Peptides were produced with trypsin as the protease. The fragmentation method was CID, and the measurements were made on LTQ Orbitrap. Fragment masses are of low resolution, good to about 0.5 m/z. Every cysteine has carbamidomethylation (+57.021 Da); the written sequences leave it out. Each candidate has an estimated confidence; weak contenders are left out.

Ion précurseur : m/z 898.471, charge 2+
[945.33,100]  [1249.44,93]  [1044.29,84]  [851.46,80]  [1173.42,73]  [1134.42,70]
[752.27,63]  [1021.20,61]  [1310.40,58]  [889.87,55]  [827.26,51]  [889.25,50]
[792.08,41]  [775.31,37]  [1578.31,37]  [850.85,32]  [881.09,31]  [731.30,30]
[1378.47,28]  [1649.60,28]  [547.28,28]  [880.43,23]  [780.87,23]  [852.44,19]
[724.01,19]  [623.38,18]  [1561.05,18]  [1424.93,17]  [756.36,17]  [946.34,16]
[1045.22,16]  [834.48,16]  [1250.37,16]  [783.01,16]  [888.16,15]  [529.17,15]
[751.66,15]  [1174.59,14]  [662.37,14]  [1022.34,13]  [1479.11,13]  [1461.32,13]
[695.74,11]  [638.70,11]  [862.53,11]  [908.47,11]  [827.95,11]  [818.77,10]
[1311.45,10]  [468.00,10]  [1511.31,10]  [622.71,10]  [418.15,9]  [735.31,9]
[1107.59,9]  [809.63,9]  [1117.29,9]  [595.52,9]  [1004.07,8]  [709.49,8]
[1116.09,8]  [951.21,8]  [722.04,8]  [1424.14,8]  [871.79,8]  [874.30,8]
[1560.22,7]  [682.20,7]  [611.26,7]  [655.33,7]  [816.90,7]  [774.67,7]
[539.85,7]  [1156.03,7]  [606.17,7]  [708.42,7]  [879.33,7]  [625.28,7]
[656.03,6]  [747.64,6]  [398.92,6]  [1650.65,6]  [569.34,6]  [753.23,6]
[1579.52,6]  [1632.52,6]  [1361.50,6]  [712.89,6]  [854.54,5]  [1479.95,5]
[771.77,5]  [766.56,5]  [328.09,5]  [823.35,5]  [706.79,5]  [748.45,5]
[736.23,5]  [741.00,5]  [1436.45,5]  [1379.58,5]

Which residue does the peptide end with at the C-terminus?
Lysine, K.

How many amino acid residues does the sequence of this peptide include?
It has 18 residues.

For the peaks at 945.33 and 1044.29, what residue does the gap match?
The gap amounts to 98.96; the matching residue is valine (V) at residue mass 99.07.

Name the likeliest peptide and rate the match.
AAAASNHEVGLLDETVAK - 0.99

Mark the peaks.
418.15: y4
468.00: b6-H2O
529.17: y5-H2O
547.28: y5
606.17: b7-NH3
662.37: y6
712.89: y13^2
724.01: a8
735.31: b8-NH3
736.23: b8-NH3 isotope
752.27: b8
753.23: b8 isotope
756.36: y14^2
775.31: y7
792.08: y15^2
827.26: y16^2
851.46: b9
852.44: b9 isotope
888.16: y8
889.25: p-H2O^2
908.47: b10
945.33: y9
946.34: y9 isotope
1021.20: b11
1022.34: b11 isotope
1044.29: y10
1045.22: y10 isotope
1117.29: b12-NH3
1134.42: b12
1173.42: y11
1174.59: y11 isotope
1249.44: b13
1250.37: b13 isotope
1310.40: y12
1311.45: y12 isotope
1361.50: b14-NH3
1378.47: b14
1379.58: b14 isotope
1632.52: b17-NH3
1649.60: b17
1650.65: b17 isotope

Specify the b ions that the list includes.
b8, b9, b10, b11, b12, b13, b14 and b17.